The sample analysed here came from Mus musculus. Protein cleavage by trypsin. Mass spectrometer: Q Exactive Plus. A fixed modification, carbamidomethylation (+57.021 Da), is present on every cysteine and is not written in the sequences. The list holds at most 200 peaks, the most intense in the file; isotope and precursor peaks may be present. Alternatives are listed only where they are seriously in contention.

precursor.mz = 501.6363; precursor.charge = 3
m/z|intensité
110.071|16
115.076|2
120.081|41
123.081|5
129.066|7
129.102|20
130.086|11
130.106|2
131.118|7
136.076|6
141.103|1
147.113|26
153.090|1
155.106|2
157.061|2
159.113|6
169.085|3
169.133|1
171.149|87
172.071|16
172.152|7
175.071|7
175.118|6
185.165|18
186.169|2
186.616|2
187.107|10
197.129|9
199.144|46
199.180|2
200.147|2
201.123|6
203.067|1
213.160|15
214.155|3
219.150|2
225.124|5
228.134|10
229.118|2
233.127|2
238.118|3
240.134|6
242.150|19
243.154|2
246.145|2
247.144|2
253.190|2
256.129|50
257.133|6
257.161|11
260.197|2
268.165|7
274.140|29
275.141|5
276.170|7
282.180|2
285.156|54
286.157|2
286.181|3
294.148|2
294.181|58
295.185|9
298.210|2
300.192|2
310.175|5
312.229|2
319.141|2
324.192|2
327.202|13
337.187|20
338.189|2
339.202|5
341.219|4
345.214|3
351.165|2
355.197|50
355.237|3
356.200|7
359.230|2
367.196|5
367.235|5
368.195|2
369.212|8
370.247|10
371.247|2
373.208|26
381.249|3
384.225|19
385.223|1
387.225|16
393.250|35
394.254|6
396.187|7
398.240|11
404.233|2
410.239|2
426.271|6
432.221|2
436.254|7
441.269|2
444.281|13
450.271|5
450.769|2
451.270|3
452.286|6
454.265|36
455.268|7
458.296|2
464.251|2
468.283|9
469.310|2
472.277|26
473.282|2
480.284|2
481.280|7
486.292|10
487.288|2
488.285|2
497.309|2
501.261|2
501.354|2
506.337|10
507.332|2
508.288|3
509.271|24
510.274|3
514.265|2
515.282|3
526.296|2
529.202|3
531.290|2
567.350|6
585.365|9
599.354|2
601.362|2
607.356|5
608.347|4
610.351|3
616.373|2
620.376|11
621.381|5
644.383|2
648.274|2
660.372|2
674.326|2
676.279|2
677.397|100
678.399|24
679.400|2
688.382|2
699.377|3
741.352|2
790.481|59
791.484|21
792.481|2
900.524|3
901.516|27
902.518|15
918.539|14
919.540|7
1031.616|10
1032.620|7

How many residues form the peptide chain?
Residues: 14.

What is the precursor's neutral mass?
That works out to 1501.887 Da: (m/z − 1.00728) × 3.

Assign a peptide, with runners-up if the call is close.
{"VVSSVLQLGNIVFK": "firm, 99%"}

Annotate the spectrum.
120.081 [immonium F] | 129.102 [y1-H2O] | 130.086 [y1-NH3] | 130.106 [y1-H2O M+1] | 147.113 [y1] | 157.061 [internal SS-H2O] | 159.113 [internal VS-CO] | 171.149 [a2] | 172.071 [internal GN] | 172.152 [a2 M+1] | 175.071 [internal SS] | 185.165 [internal VL-CO] | 186.169 [internal VL-CO M+1] | 187.107 [internal VS] | 197.129 [y3 2+] | 199.144 [b2] | 200.147 [b2 M+1] | 213.160 [internal VL] | 214.155 [internal LQ-CO] | 219.150 [internal VF-CO] | 228.134 [internal NI] | 242.150 [internal LQ] | 243.154 [internal LQ M+1] | 247.144 [internal VF] | 256.129 [internal VSS-H2O] | 257.133 [internal VSS-H2O M+1] | 268.165 [b3-H2O] | 274.140 [internal VSS] | 275.141 [internal VSS M+1] | 276.170 [y2-H2O] | 282.180 [internal SVL-H2O] | 285.156 [internal LGN] | 286.157 [internal LGN M+1] | 294.181 [y2] | 295.185 [y2 M+1] | 300.192 [internal SVL] | 327.202 [internal NIV] | 339.202 [y6 2+] | 341.219 [internal VLQ] | 345.214 [a4] | 355.197 [b4-H2O] | 356.200 [b4-H2O M+1] | 373.208 [b4] | 384.225 [internal GNIV] | 387.225 [internal SSVL] | 393.250 [y3] | 394.254 [y3 M+1] | 398.240 [internal LGNI] | 444.281 [a5] | 454.265 [b5-H2O] | 455.268 [b5-H2O M+1] | 472.277 [b5] | 473.282 [b5 M+1] | 506.337 [y4] | 567.350 [b6-H2O] | 585.365 [b6] | 620.376 [y5] | 621.381 [y5 M+1] | 660.372 [y6-NH3] | 677.397 [y6] | 678.399 [y6 M+1] | 679.400 [y6 M+2] | 790.481 [y7] | 791.484 [y7 M+1] | 792.481 [y7 M+2] | 901.516 [y8-NH3] | 902.518 [y8-NH3 M+1] | 918.539 [y8] | 919.540 [y8 M+1] | 1031.616 [y9] | 1032.620 [y9 M+1]